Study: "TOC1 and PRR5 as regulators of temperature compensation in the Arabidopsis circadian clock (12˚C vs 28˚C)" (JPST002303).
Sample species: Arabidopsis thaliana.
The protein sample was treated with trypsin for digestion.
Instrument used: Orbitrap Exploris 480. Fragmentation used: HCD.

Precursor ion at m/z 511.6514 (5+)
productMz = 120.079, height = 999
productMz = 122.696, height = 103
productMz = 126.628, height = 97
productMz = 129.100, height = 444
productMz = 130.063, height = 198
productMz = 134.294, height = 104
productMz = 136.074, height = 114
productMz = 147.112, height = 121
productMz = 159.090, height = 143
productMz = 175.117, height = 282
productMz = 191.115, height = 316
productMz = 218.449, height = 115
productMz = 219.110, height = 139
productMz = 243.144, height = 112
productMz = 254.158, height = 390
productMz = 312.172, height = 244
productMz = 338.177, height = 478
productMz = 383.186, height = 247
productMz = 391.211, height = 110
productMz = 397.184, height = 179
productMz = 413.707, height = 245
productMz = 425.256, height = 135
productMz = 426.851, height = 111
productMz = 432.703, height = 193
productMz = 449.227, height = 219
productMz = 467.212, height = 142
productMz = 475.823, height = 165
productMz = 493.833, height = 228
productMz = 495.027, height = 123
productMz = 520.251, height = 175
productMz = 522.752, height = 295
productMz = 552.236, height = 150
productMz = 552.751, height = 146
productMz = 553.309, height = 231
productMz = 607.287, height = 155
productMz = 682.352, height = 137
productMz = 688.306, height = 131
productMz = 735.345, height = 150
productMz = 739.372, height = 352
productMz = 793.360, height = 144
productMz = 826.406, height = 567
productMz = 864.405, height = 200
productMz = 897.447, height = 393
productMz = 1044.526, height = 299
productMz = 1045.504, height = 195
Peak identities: 175.117 y1 | 312.172 y2 | 425.256 y3 | 553.309 y4 | 682.352 y5 | 739.372 y6 | 826.406 y7 | 413.707 y7++ | 897.447 y8 | 449.227 y8++ | 1044.526 y9 | 522.752 y9++ | 254.158 b2 | 391.211 b3 | 520.251 b4 | 607.287 b5 | 793.360 b6 | 397.184 b6++ | 864.405 b7 | 432.703 b7++ | 467.212 b8-H2O++ | 191.115 int FA-CO | 219.110 int FA | 120.079 Imm-F | 159.090 Imm-W
Likeliest peptide: RPHESWASSTTGGGVFASGEQIHR
Confidence in the match: near certain
Mods: none | Calculated mass: 2553.2109 Da | Precursor error: +3.8 ppm | Intensity explained: 65% | Bonds covered: 15 of 23 | Measured neutral mass: 2553.221 Da | Stretches of unproven order: R1-P2, S8-V15